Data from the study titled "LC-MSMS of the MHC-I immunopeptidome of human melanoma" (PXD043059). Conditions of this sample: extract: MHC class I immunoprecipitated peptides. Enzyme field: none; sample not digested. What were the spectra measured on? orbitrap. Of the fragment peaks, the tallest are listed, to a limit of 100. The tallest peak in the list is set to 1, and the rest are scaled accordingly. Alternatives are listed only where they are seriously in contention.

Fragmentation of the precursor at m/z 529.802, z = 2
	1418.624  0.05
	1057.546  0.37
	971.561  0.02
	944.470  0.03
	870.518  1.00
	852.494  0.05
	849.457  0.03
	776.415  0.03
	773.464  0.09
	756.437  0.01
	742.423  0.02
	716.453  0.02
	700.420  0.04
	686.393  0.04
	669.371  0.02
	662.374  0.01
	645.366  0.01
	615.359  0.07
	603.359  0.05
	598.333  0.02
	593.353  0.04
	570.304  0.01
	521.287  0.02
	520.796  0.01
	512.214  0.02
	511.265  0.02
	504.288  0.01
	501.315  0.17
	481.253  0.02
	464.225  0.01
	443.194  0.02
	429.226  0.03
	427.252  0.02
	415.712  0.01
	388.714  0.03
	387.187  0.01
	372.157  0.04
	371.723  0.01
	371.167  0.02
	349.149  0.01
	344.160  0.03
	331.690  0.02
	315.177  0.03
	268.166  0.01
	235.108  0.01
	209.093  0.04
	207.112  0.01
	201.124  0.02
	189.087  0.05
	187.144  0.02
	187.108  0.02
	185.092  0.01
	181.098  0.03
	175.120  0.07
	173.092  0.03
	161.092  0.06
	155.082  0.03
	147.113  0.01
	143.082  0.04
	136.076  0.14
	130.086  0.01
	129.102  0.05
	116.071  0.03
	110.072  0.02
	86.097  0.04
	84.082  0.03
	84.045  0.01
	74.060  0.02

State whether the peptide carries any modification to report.
No reportable modification.

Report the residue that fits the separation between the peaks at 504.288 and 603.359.
The spacing comes out at 99.071. That corresponds to valine (V), residue mass 99.068.

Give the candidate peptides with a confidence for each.
1) STPGIVRNSK (99%)

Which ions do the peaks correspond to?
T immonium: 74.060
K-17 immonium: 84.082
L/I immonium: 86.097
y(1)-18: 129.102
y(1)-17: 130.086
y(1): 147.113
internal PG: 155.082
a(2): 161.092
b(2): 189.087
internal PGI: 268.166
y(8)-17^2: 427.252
y(4): 504.288
precursor-18^2: 520.796
precursor-17^2: 521.287
y(5): 603.359
y(7)-17: 756.437
y(7): 773.464
y(8): 870.518
y(9): 971.561

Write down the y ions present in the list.
y1, y4, y5, y7, y8 and y9.